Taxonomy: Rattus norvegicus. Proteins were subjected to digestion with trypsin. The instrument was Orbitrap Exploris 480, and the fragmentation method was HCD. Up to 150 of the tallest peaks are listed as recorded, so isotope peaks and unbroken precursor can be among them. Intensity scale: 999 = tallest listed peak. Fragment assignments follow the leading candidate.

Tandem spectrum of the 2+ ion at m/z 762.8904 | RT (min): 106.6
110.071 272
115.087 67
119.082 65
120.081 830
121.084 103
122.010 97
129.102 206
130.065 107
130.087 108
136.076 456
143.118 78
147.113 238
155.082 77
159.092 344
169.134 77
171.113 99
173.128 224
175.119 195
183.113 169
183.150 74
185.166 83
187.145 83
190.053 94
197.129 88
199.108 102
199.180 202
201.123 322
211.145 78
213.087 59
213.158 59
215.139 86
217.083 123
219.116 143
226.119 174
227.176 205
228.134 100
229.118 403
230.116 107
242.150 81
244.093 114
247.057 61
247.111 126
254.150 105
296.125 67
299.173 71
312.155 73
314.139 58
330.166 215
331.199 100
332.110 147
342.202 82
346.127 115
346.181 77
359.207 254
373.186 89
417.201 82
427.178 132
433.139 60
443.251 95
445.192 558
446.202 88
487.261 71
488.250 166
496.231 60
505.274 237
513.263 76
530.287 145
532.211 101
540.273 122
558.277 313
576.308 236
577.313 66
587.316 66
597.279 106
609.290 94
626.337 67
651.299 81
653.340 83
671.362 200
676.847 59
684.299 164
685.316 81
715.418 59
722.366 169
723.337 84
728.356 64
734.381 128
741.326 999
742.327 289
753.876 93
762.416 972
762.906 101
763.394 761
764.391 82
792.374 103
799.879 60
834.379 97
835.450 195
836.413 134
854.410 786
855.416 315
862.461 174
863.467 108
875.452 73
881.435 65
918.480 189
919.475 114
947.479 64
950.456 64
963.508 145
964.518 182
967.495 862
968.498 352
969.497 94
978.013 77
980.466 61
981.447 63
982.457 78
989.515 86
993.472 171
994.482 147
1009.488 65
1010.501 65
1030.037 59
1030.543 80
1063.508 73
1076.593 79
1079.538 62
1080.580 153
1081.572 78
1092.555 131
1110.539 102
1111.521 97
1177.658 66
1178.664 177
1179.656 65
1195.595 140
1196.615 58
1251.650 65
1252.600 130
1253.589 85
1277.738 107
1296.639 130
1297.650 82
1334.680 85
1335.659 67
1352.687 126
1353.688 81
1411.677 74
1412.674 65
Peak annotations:
147.113,y1 +K
496.231,y4 +C(+45.99)SL
597.279,y5 +T
684.299,y6 +S
741.326,y7 +G
854.410,y8 +L
967.495,y9 +L
1080.580,y10 +I
1195.595,y11 +D
1411.677,y13 +DT
229.118,b2 +LD
330.166,b3 +T
445.192,b4 +D
558.277,b5 +I
671.362,b6 +L
129.102,y1-H2O
130.087,y1-NH3
312.155,b3-H2O
427.178,b4-H2O
201.123,a2
417.201,a4
753.876,p-H2O++
332.110,int DTD
342.202,int DIL
443.251,int TDIL
742.327,y7 13C
855.416,y8 13C
968.498,y9 13C
969.497,y9 13C2
1412.674,y13 13C
Plausible peptides:
* LDTDILLGSTC(+45.99)SLK [almost certain]
PTMs: methylthio (MMTS) blocking on C11; Molecular formula: C64H113N15O23S2; Mass error: +5.7 ppm; Precursor neutral mass: 1523.766 Da